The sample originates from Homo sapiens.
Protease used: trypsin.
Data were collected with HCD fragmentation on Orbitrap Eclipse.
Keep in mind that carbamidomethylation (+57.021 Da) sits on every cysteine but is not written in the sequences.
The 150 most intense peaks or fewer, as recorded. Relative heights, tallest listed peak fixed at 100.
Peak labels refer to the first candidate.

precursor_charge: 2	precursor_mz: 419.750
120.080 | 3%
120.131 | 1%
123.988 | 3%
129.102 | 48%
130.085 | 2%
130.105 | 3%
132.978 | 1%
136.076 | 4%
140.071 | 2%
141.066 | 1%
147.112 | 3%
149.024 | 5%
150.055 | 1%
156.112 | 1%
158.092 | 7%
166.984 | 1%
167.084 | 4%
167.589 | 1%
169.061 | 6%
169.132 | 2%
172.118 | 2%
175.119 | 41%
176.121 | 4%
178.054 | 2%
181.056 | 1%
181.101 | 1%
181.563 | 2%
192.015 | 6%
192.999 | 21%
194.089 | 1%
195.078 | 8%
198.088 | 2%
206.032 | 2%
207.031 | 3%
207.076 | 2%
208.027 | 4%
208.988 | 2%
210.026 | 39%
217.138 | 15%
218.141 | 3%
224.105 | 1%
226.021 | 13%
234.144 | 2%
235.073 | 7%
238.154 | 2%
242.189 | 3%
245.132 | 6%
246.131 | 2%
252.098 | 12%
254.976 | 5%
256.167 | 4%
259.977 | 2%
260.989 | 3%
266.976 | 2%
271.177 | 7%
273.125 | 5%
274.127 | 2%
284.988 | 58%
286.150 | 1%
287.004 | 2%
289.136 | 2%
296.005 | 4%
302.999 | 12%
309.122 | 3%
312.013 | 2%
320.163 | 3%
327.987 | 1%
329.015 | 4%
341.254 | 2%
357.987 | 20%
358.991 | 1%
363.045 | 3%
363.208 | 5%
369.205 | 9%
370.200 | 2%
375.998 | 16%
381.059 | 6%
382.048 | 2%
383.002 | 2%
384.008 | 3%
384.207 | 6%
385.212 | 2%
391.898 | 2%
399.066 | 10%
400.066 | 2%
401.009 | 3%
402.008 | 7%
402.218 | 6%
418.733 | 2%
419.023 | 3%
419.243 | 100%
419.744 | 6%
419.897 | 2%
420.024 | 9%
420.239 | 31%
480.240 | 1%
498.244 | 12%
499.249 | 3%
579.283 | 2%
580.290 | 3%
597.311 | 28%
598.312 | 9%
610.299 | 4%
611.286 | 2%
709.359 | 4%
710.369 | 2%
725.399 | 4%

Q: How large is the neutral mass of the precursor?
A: Applying (m/z − 1.00728) × 2 yields 837.485 Da.

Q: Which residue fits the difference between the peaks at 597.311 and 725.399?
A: The peaks are 128.088 apart, matching lysine (K) with residue mass 128.095.

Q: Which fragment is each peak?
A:
158.092 → y(1)-NH3
175.119 → y(1)
176.121 → y(1)+i
242.189 → b(2)
341.254 → b(3)
363.208 → y(6)²⁺
369.205 → y(3)
480.240 → y(4)-H2O
498.244 → y(4)
499.249 → y(4)+i
580.290 → y(5)-NH3
597.311 → y(5)
598.312 → y(5)+i
725.399 → y(6)

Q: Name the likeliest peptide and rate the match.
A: LKVEGHR 0.95

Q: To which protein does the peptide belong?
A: Aminoacylase-1 (ACY1, Q03154), residues 128 to 134.

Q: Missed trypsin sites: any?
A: 1 skipped, after K2.